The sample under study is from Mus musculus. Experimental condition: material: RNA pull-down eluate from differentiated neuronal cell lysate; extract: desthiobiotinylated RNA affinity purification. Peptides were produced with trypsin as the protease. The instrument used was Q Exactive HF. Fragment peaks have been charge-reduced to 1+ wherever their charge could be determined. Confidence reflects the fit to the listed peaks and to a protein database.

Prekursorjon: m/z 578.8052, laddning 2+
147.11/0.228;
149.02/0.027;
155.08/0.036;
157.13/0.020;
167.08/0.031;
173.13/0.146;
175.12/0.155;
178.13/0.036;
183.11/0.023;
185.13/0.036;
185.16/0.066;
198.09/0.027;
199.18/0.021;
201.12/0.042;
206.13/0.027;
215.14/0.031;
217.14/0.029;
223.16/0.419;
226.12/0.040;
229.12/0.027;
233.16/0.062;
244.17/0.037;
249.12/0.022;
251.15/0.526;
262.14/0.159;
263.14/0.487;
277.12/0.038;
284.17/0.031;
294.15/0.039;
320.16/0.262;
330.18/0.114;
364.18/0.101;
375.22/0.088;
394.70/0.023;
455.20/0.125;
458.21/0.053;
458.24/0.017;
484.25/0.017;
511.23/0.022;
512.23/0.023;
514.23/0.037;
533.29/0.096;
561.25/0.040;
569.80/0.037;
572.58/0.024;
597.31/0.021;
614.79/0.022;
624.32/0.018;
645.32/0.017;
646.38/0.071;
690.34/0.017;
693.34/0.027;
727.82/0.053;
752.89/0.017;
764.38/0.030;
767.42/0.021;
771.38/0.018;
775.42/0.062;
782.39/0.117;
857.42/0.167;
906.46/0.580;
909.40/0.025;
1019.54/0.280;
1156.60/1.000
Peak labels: y1 +K = 147.11; y2 +D = 262.14; y3 +L = 375.22; y5 +SA = 533.29; y6 +L = 646.38; y7 +E = 775.42; y8 +M = 906.46; y9 +L = 1019.54; b2 +HL = 251.15; b4 +ME = 511.23; b5 +L = 624.32; b7 +SA = 782.39; b3-H2O = 364.18; b6-H2O = 693.34; b7-H2O = 764.38; a2 = 223.16; precursor-H2O(2+) = 569.80; precursor = 1156.60; AL-CO internal = 157.13; LS-CO internal = 173.13; LS-H2O internal = 183.11; AL internal = 185.13; LS internal = 201.12; LD internal = 229.12
Candidates:
1. HLMELSALDK (99%)
Mods: none | Chemical formula: C50H85N13O16S | Mass error: +0.0 ppm | Backbone bonds with an ion: 8 of 9 | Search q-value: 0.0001 | Neutral mass: 1155.596 Da